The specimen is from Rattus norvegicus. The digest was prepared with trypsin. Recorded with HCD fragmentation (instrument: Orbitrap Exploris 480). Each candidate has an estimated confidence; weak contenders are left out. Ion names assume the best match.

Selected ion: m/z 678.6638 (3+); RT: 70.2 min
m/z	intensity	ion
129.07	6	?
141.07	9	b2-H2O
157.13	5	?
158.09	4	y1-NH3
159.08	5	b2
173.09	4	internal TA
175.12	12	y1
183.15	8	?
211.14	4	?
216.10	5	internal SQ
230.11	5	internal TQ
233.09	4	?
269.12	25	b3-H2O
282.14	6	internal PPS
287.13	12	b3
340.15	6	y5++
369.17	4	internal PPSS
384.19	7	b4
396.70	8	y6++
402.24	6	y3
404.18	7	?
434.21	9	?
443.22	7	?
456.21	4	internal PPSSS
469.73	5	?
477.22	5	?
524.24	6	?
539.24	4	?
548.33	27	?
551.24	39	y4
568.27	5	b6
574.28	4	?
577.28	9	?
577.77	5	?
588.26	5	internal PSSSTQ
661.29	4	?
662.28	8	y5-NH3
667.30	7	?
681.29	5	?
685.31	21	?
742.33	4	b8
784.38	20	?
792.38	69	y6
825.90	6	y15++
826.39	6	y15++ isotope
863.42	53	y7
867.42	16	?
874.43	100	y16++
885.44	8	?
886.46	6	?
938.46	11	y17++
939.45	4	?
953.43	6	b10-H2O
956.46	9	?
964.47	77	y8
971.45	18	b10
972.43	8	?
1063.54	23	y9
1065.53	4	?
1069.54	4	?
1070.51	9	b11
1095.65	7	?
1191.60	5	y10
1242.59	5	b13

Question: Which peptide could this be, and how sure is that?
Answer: ASQPPSSSTQVTAIQC[Methylthio]NIR
Est. probability: 0.99
Competing matches: none

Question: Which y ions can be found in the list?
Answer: y1, y3, y4, y5, y6, y7, y8, y9, y10, y15, y16 and y17.